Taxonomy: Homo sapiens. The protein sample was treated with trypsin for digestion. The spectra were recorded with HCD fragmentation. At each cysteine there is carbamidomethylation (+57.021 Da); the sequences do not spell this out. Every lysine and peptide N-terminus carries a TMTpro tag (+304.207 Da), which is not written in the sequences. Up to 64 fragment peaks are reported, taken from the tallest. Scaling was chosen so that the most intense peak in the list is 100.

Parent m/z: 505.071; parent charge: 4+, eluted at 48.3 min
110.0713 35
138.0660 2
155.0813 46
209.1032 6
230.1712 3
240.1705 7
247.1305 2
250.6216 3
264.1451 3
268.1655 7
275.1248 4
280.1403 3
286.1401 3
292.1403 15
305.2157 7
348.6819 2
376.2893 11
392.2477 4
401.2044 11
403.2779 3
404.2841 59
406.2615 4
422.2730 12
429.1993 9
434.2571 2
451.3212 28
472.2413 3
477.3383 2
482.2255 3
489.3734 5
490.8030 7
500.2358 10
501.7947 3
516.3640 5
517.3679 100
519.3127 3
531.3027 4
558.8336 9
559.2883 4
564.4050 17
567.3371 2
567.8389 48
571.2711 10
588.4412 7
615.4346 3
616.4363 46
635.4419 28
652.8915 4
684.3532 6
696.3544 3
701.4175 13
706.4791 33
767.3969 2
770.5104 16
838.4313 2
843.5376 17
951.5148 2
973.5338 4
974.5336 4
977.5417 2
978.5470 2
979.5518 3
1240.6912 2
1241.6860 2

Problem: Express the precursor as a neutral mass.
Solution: First m/z − 1.00728, then × 4: 2016.255 Da.

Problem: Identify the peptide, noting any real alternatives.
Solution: VLVPGIPGHHAAIK
Chance of being right: 0.99

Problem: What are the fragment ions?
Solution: imm(H) at 110.0713, int. PG at 155.0813, int. HA at 209.1032, int. HH-CO at 247.1305, int. PGI at 268.1655, int. HH at 275.1248, int. HAA at 280.1403, int. PGH at 292.1403, whole tag at 305.2157, a1 at 376.2893, b1 at 404.2841, y5++ at 422.2730, int. PGHH at 429.1993, y1 at 451.3212, a2 at 489.3734, y6++ at 490.8030, int. PGHHA at 500.2358, b2 at 517.3679, y7++ at 519.3127, y2 at 564.4050, y8++ at 567.8389, int. PGHHAA at 571.2711, a3 at 588.4412, b3 at 616.4363, y3 at 635.4419, y10++ at 652.8915, y11++ at 701.4175, y4 at 706.4791, b5 at 770.5104, y5 at 843.5376

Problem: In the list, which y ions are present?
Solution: y1, y2, y3, y4, y5, y6, y7, y8, y10 and y11.

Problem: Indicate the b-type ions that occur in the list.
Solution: b1, b2, b3 and b5.

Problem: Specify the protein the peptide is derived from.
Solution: WD repeat-containing protein 43 (WDR43, Q15061), residues 403 to 416.